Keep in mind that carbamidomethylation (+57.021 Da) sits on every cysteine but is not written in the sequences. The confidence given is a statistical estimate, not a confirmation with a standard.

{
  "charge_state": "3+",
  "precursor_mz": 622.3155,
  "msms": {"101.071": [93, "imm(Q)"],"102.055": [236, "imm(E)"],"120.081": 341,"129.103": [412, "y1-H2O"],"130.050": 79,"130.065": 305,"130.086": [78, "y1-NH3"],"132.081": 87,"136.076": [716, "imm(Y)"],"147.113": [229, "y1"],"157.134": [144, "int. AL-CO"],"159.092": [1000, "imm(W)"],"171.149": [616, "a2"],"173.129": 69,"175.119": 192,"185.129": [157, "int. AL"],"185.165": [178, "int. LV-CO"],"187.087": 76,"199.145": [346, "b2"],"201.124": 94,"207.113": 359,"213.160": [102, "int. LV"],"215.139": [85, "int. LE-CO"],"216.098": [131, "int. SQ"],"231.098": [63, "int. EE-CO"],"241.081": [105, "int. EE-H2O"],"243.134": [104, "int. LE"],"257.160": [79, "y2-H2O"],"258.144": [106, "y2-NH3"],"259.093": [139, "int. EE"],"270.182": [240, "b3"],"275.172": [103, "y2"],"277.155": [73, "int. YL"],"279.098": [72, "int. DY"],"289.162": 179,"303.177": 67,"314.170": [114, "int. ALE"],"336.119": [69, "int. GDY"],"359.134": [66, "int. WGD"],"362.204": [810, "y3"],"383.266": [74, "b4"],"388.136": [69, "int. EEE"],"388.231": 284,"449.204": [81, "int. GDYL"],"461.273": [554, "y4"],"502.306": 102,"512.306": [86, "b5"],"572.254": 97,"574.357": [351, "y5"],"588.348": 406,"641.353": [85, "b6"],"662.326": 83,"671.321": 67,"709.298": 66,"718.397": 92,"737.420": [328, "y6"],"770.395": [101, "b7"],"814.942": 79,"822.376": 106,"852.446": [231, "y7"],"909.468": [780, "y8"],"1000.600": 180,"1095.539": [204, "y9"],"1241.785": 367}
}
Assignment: VVALEEEWGDYLVSQK (99%)
Modifications: none | Formula: C85H129N19O28 | Calculated mass: 1863.9254 Da | Share of listed intensity explained: 72% | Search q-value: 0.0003 | Order taken from the database: none

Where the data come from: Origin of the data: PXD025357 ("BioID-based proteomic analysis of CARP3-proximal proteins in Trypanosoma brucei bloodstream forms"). Sample origin: Trypanosoma brucei. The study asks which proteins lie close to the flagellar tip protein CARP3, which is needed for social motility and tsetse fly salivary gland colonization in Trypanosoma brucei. Recorded for this sample: material: cells; time: bloodstream form. The proteins underwent trypsin digestion. The instrument was Q Exactive. The peak lists were processed by MaxQuant, which moves fragments of known charge to their 1+ m/z.